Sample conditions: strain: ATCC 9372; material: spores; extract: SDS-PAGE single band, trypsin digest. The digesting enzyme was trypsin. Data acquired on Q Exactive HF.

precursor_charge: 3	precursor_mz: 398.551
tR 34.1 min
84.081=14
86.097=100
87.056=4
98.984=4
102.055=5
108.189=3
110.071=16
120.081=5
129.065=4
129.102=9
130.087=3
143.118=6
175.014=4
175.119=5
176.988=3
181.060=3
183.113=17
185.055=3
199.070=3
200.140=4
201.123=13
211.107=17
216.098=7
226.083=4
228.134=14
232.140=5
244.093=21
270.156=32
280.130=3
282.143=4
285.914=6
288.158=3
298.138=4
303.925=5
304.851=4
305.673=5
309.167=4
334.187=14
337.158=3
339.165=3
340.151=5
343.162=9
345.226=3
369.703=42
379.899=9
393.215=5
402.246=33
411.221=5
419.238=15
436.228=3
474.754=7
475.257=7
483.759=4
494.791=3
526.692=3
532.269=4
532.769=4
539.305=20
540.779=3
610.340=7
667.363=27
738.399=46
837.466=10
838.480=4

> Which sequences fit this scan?
LNEVAGAHGIGR
Match confidence: confident
Other contenders: none in contention

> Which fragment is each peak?
175.119 [y1]; 232.140 [y2]; 345.226 [y3]; 402.246 [y4]; 539.305 [y5]; 270.156 [y5++]; 610.340 [y6]; 305.673 [y6++]; 667.363 [y7]; 334.187 [y7++]; 738.399 [y8]; 369.703 [y8++]; 837.466 [y9]; 419.238 [y9++]; 483.759 [y10++]; 540.779 [y11++]; 228.134 [b2]; 474.754 [y10-H2O++]; 532.269 [y11-NH3++]; 211.107 [b2-NH3]; 339.165 [b3-H2O]; 340.151 [b3-NH3]; 200.140 [a2]; 129.065 [internal AG]; 216.098 [internal NE-CO]; 226.083 [internal NE-H2O]; 244.093 [internal NE]; 343.162 [internal NEV]; 86.097 [imm. L/I]; 87.056 [imm. N]; 102.055 [imm. E]; 110.071 [imm. H]; 475.257 [y10-H2O++ M+1]; 532.769 [y11-NH3++ M+1]